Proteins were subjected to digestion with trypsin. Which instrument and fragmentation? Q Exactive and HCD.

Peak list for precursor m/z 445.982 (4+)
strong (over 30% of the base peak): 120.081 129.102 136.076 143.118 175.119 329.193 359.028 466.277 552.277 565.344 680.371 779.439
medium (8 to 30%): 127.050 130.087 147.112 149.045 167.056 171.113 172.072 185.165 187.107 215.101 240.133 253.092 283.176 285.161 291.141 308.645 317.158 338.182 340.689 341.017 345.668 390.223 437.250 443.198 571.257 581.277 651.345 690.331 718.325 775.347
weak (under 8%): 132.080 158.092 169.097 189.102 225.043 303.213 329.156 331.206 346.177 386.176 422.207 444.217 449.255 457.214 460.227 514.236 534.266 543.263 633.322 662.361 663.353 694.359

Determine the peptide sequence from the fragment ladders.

From precursor m/z 445.982 and charge 4+, the neutral mass comes to 1779.899 Da.

From a start of water plus a proton (19.018), the y ions read from the C-terminal end:
y1 147.112: +128.094 = K
y2 303.213: +156.101 = R
y3 466.277: +163.064 = Y
y4 565.344: +99.067 = V
y5 680.371: +115.027 = D
y6 779.439: +99.068 = V
From the last y ion to the intact peptide (MH+): 1001.47 = a stretch of undetermined residues

Starting from a proton (1.007), the b series reads from the N-terminus:
b(n) 172.072: +171.065 = a gap consistent with G + N
b(n) 443.198: +271.126 = a gap consistent with D + R
b(n) 571.257: +128.059 = Q
b(n) 718.325: +147.068 = F

Given the precursor mass, the b ion at 718.325 and the y ion at 779.439 break bonds that are 284.15 apart: a gap consistent with Q + R

Putting the steps together: [171.065 Da][271.126 Da]QF[284.15 Da]VDVYRK. This is not a full sequence.

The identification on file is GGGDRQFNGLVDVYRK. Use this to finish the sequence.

171.065: GGG, 171.064 by calculation
271.126: DR, 271.128 by calculation
284.15: NGL, 284.148 by calculation
Total: 1779.902 Da calculated, 1779.899 Da from the precursor.

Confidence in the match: firm, 99%
Fragment ions: 120.081 imm(F); 129.102 y1-H2O+; 130.087 y1-NH3+; 136.076 imm(Y); 147.112 y1+; 172.072 b3+; 283.176 y4++; 303.213 y2+; 329.156 GDR internal; 340.689 y5++; 386.176 GGDR internal; 390.223 y6++; 443.198 b5+; 457.214 GDRQ internal; 466.277 y3+; 534.266 DVYR internal; 543.263 a6+; 565.344 y4+; 571.257 b6+; 662.361 y5-H2O+; 680.371 y5+; 690.331 a7+; 718.325 b7+; 779.439 y6+